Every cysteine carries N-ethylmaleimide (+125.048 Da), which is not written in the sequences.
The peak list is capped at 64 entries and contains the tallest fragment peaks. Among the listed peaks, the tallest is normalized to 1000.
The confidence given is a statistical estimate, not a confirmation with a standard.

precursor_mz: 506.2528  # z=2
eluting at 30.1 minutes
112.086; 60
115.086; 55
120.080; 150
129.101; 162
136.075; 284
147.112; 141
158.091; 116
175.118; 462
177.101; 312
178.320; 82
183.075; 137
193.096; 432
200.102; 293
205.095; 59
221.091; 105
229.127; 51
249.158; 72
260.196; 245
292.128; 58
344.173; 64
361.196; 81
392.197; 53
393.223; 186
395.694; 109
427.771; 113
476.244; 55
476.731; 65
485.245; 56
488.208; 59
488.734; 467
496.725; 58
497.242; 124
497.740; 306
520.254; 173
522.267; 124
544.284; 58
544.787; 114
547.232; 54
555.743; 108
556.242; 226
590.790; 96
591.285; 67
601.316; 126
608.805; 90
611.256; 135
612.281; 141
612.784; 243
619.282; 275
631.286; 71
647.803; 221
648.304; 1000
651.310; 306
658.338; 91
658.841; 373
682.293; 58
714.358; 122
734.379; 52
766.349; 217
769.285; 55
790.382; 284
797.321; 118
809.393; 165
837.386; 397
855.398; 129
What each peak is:
y1	175.118
b7	837.386
a2	177.101
p-NH3++	497.740
y5	651.310
y6-NH3	790.382
b5	619.282
b6	766.349
y3	393.223
a7	809.393
F immonium	120.080
p-H2O++	497.242
y4	522.267
y1-NH3	158.091
y6-NH3++	395.694
b3	361.196
a5	591.285
b3-NH3	344.173
R-NH3 immonium	112.086
b2	205.095
y2-NH3	229.127
ID: GFREEFAR
Confidence in the match: confident, 99%
Monoisotopic mass: 1010.4934 Da
Share of listed intensity explained: 36%
Neutral mass: 1010.491 Da

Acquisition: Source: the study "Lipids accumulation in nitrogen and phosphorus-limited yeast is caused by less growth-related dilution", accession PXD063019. The study covers Yarrowia lipolytica and Rhodotorula toruloides. Sample details: strain: IFO0880; material: cells; method: label-free data-dependent acquisition, Orbitrap Fusion Lumos. enzyme=trypsin. Precursor fragmentation: HCD.